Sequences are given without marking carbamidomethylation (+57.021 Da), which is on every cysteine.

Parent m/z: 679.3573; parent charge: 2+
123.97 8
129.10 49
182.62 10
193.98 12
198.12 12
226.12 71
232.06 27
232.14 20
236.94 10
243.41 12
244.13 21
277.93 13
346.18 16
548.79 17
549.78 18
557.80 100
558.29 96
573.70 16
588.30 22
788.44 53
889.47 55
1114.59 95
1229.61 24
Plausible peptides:
1. KDPQTTVIENGR, 99%
Modifications: none
Error: +0.2 ppm
Species: Homo sapiens
Precursor neutral mass: 1356.700 Da
Annotated peaks:
- 232.14: y2
- 346.18: y3
- 588.30: y5
- 889.47: y8
- 1114.59: y10
- 557.80: y10^2
- 1229.61: y11
- 244.13: b2
- 548.79: y10-H2O^2
- 226.12: b2-H2O

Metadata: Origin (species): Homo sapiens. Precursor fragmentation: HCD.